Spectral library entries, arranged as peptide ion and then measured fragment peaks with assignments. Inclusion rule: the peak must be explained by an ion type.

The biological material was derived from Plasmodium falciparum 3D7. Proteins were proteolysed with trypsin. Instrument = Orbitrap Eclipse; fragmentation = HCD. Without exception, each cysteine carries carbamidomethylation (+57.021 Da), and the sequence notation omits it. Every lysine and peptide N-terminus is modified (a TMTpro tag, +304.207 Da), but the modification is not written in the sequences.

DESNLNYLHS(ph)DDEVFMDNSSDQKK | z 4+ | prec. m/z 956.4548
110.0713 56 immonium H
136.0757 48 immonium Y
228.1341 11 int. NL
305.2146 40 cleaved tag
420.2419 35 b1
451.3208 88 y1
506.3445 22 y3²⁺
549.2854 23 b2
636.3170 20 b3
707.9123 16 y7²⁺
750.3594 100 b4
765.4260 15 y8²⁺
830.9433 10 y9²⁺
831.4521 17 y9²⁺+i
835.4495 14 a5
863.4440 35 b5
904.4792 17 y10²⁺
949.4929 15 a6
977.4866 86 b6
1112.5558 15 a7
1140.5502 58 b7
1236.5972 10 b8-NH3
1253.6365 31 b8
P(correct): 0.99

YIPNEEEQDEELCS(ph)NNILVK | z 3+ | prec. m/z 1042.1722
136.0754 14 immonium Y
212.1025 6 int. PN
241.0814 8 int. EE-H2O
244.0925 6 int. NE
245.0764 7 int. DE
259.0921 8 int. EE
305.2142 19 cleaved tag
341.1453 10 int. PNE
355.1244 5 int. NEE-H2O
356.1086 5 int. DEE-H2O
373.1348 5 int. NEE
374.1190 7 int. DEE
440.2825 12 a1
451.3200 93 y1
468.2778 66 b1
470.1883 6 int. PNEE
550.3884 45 y2
553.3668 13 a2
581.3619 100 b2
599.2308 5 int. PNEEE
663.4727 48 y3
776.5569 9 y4
792.4576 10 b4
921.5000 15 b5
1050.5420 13 b6
1179.5834 11 b7
P(correct): 0.99